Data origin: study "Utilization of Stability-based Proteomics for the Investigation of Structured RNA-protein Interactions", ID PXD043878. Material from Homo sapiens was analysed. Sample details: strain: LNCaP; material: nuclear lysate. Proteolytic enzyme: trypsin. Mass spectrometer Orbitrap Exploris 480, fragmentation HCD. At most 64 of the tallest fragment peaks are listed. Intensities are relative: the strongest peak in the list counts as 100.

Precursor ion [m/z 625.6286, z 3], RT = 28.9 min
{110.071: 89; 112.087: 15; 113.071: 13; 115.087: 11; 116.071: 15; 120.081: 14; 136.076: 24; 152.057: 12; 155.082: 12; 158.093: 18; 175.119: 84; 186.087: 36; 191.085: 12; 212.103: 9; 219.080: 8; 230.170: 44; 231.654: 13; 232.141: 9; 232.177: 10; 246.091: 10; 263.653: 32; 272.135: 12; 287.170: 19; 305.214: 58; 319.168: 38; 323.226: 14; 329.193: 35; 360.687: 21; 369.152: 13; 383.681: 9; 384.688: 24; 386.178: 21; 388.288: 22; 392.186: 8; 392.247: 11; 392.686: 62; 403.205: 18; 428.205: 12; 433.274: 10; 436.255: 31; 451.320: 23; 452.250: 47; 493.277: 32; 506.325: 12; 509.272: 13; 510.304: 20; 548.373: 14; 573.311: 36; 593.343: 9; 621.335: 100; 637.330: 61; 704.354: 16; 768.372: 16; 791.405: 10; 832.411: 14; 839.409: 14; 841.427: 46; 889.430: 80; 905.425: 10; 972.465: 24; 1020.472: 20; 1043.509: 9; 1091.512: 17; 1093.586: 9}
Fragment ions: [(175.119, "y1+ +R"), (403.205, "y3+ +NN"), (573.311, "y5+ +GI"), (704.354, "y6+ +M"), (832.411, "y8+ +GA"), (889.430, "y9+ +G"), (1020.472, "y10+ +M"), (1091.512, "y11+ +A"), (452.250, "b1+ +[+304.2071]-M[+15.9949]"), (509.272, "b2+ +G"), (637.330, "b3+ +Q"), (158.093, "y1-NH3+"), (272.135, "y2-NH3+"), (386.178, "y3-NH3+"), (791.405, "b5-CH4SO+"), (186.087, "int(GGA)"), (246.091, "int(MGG)"), (112.087, "imm R-NH3"), (305.214, "cleaved tag")]
Possible sequences:
- [+304.2071]-M[+15.9949]GQM[+15.9949]AMGGAMGINNR [0.50]
- [+304.2071]-M[+15.9949]GQMAM[+15.9949]GGAMGINNR [0.45]
Organism: Homo sapiens
Measured neutral mass: 1873.864 Da